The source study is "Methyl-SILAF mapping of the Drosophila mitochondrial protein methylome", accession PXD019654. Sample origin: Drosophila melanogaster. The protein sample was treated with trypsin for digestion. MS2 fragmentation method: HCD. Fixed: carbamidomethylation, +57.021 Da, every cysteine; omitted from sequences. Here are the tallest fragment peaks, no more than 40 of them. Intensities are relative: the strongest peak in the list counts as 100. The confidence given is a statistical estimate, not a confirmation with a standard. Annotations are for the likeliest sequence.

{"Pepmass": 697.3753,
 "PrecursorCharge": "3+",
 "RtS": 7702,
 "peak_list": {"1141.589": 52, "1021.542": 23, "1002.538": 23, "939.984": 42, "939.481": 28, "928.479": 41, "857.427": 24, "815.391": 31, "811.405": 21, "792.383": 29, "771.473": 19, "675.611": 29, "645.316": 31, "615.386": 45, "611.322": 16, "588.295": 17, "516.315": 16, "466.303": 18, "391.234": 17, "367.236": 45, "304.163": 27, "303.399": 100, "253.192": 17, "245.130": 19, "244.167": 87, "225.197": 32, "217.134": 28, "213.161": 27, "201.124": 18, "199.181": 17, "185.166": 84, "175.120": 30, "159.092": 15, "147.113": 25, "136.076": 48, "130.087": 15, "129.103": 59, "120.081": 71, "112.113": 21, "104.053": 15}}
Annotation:
244.167,y2
185.166,a2
120.081,F immonium
129.103,y1-H2O
136.076,Y immonium
939.984,y16++ isotope
939.481,y16++
213.161,b2
147.113,y1
1021.542,y9
811.405,y7
391.234,y3
611.322,y5
130.087,y1-NH3
Best hit: VLPFNNLRDPIAEGYFPK
P(correct): 90%
Monoisotopic mass: 2089.0997 Da
Mass error: +2.1 ppm
Matched intensity: 43%
Bond coverage: 7 of 17
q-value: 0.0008
Protein: Phenoloxidase 2 (PPO2, Q9V521)
Protein's organism: Drosophila melanogaster
Neutral mass: 2089.104 Da
Order not shown by the fragments: V1-L2, P3-D9, P10-I11, A12-E13, G14-Y15